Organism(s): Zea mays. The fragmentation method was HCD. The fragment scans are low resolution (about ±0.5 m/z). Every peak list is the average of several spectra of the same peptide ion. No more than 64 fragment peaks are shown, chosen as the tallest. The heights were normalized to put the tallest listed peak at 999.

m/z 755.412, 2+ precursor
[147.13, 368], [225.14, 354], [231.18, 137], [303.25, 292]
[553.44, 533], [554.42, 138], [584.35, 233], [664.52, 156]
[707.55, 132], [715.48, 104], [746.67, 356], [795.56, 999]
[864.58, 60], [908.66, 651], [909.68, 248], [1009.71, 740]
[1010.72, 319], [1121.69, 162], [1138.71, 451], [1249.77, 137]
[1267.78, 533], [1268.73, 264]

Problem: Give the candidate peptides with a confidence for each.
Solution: EIEETLLEHLGVK
Match probability: 99%

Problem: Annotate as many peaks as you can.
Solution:
y(1): 147.13
b(2)-H2O: 225.14
y(3): 303.25
y(5): 553.44
y(5) isotope: 554.42
b(5)-H2O: 584.35
y(6)-H2O: 664.52
b(6): 715.48
p-H2O²⁺: 746.67
y(7): 795.56
y(8): 908.66
y(8) isotope: 909.68
y(9): 1009.71
y(9) isotope: 1010.72
y(10)-NH3: 1121.69
y(10): 1138.71
y(11)-H2O: 1249.77
y(11): 1267.78
y(11) isotope: 1268.73

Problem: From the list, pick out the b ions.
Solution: b6.

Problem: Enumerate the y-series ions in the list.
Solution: y1, y3, y5, y7, y8, y9, y10 and y11.